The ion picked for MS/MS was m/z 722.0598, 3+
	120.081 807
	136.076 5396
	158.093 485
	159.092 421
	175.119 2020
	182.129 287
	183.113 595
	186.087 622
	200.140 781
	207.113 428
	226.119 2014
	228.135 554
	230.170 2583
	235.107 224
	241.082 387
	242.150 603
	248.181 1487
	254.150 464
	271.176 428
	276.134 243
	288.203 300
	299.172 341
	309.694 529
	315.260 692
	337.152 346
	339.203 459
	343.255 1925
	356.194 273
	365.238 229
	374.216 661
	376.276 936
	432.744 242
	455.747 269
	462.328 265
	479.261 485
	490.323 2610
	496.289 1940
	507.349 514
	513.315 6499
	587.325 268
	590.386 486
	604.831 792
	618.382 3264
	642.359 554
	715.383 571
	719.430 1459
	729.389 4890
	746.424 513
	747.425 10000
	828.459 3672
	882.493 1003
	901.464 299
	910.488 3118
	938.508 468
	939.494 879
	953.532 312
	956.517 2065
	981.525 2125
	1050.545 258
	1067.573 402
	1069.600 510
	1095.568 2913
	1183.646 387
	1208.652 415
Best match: (+229.16)-LFQEYANLQVSEPQIR (secure)
Elemental formula: C95[13C]4H155N24[15N]O29 | Precursor mass error: +2.2 ppm | Matched intensity: 87% | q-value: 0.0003
Fragment assignments:
imm F	120.081
imm Y	136.076
y1-NH3	158.093
y1	175.119
int AN	186.087
int NL-CO	200.140
int YA-CO	207.113
int PQ	226.119
int NL	228.135
cleaved tag	230.170
int YA	235.107
int LQ	242.150
y2-NH3	271.176
int FQ	276.134
y2	288.203
int ANL	299.172
a1	315.260
int PQI	339.203
b1	343.255
y6-H2O++	356.194
a2	462.328
b2	490.323
y4-NH3	496.289
y4	513.315
a3	590.386
b3	618.382
y5	642.359
a4	719.430
y6	729.389
b4	747.425
y7	828.459
a5	882.493
b5	910.488
y8-H2O	938.508
y8-NH3	939.494
a6	953.532
y8	956.517
b6	981.525
a7	1067.573
y9	1069.600
b7	1095.568
y10	1183.646
b8	1208.652

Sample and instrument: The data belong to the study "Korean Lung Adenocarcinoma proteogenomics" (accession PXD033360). The sample derives from Homo sapiens. Experimental condition: material: lung tissue; clinical group: never-smoker lung adenocarcinoma without EGFR or ALK alteration; extract: tryptic peptides, high-pH reversed-phase fraction, global proteome; fraction: 6. Digest: trypsin. Spectra were recorded on Q Exactive using HCD fragmentation.